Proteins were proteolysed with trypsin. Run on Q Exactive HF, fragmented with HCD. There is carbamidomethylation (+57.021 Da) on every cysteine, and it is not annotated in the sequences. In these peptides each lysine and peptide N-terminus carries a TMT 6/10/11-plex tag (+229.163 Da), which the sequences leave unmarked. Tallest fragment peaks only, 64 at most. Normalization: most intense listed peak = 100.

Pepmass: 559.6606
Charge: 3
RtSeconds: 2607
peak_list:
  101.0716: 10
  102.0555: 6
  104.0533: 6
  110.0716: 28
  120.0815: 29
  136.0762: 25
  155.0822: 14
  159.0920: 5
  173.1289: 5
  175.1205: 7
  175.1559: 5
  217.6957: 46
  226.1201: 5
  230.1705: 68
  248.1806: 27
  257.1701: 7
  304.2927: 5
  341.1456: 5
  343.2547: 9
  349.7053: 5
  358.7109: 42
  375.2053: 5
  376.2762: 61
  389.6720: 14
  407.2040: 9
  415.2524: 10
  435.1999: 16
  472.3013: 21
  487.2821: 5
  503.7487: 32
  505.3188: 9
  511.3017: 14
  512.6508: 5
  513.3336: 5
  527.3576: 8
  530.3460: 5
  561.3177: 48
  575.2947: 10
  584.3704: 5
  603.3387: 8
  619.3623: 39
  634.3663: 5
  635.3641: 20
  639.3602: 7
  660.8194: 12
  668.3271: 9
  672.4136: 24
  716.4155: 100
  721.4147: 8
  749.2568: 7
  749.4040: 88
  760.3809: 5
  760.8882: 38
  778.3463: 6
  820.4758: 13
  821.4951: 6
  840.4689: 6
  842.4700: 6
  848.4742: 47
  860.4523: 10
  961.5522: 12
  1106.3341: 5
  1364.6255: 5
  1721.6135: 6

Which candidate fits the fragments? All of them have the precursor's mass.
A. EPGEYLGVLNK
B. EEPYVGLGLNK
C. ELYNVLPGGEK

Option C, ELYNVLPGGEK.

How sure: 0.98
Annotated peaks:
| m/z | ion |
|---|---|
| 102.0555 | imm. E |
| 136.0762 | imm. Y |
| 155.0822 | int PG |
| 230.1705 | intact tag |
| 341.1456 | int PGGE |
| 349.7053 | y5-H2O++ |
| 358.7109 | y5++ |
| 376.2762 | y1 |
| 415.2524 | y6++ |
| 472.3013 | b2 |
| 505.3188 | y2 |
| 603.3387 | y9++ |
| 619.3623 | y4 |
| 635.3641 | b3 |
| 716.4155 | y5 |
| 749.4040 | b4 |
| 820.4758 | a5 |
| 848.4742 | b5 |
| 961.5522 | b6 |